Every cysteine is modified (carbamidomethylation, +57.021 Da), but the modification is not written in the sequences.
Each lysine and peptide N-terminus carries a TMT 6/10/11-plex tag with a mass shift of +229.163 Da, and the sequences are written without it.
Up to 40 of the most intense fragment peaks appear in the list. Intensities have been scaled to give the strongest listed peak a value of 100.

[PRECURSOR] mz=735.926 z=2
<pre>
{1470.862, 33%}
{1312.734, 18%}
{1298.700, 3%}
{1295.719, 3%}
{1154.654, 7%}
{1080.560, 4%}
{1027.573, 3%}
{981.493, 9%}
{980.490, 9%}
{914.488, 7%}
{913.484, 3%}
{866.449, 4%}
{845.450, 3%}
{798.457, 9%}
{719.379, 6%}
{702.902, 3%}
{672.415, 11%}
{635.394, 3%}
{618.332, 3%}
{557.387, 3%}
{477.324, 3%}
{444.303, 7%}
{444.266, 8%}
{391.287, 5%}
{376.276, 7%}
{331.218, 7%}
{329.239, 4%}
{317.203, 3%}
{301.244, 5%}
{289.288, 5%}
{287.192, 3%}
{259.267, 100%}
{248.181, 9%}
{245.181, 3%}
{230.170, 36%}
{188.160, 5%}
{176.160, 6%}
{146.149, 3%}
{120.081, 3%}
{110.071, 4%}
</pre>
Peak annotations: 845.450 is y9 | 1154.654 is y12 +PVI | 317.203 is b1 +S | 230.170 is whole tag
Best match: SPVILGVSEGAGR (0.60)
Measured neutral mass: 1469.837 Da
Likely co-fragmented peptide: TLIDYSATK [z=2] - 376.276 is y1 | 444.303 is b2 | 477.324 is y2 | 557.387 is b3 | 635.394 is y4 | 672.415 is b4 | 798.457 is y5 | 913.484 is y6

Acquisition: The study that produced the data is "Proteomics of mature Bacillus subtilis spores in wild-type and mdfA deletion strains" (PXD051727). Taxonomy: Bacillus subtilis PY79. Sample details: strain: PY79; material: mature spores; extract: high pH reversed-phase peptide fraction; fraction: 5. Enzyme: trypsin. For these measurements the instrument was Orbitrap Fusion.